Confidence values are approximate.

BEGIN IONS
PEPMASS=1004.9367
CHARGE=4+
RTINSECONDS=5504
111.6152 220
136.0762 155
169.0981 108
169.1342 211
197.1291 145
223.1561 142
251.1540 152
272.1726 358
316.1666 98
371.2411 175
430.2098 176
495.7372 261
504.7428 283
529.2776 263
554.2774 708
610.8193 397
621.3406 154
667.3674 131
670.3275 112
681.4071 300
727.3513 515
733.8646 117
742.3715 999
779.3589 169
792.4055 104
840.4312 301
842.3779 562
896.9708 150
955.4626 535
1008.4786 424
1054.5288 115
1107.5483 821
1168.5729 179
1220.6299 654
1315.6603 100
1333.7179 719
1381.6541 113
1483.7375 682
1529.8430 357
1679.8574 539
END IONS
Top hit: EATPENDPNYFM[Oxidation]NEPTFYTSDGVPFTAADPDYQEK [low, 60%]; else another sequence or form [low, 40%]
Precursor neutral mass: 4015.718 Da
Annotation: y(6) (779.3589), imm Y (136.0762), y(12) (1381.6541)

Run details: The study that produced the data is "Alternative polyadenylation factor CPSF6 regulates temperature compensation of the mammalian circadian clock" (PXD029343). Sample: Homo sapiens. Experimental condition: strain: U-2 OS; material: cells. The peptides result from digestion with trypsin. Mass spectrometer Q Exactive HF, fragmentation HCD.